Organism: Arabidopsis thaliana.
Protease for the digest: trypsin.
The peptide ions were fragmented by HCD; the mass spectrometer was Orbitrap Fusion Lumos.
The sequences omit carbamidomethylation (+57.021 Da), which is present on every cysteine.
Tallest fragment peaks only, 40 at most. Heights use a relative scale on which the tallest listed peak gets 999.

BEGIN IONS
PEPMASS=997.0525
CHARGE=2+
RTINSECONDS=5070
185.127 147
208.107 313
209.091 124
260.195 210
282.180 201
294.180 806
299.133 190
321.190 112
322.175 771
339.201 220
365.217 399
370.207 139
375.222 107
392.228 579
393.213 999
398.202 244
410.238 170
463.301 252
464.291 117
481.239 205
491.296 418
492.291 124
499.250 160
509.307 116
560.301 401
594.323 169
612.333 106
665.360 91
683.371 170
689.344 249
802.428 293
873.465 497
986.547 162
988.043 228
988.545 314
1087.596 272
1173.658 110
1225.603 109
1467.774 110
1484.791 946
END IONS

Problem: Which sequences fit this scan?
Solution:
1. QPIAVPSNVTIALEGQDLK (0.99)

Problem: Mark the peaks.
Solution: 260.195 -> y2, 375.222 -> y3, 560.301 -> y5, 689.344 -> y6, 802.428 -> y7, 873.465 -> y8, 986.547 -> y9, 1087.596 -> y10, 1484.791 -> y14, 339.201 -> b3, 410.238 -> b4, 509.307 -> b5, 1467.774 -> y14-NH3, 208.107 -> b2-H2O, 209.091 -> b2-NH3, 321.190 -> b3-H2O, 322.175 -> b3-NH3, 392.228 -> b4-H2O, 393.213 -> b4-NH3, 491.296 -> b5-H2O, 1173.658 -> b12-H2O, 988.043 -> precursor-H2O++, 185.127 -> int(IA), 282.180 -> int(PIA), 299.133 -> int(PSN), 398.202 -> int(VPSN), 499.250 -> int(PSNVT), 612.333 -> int(PSNVTI), 988.545 -> precursor-H2O++ iso1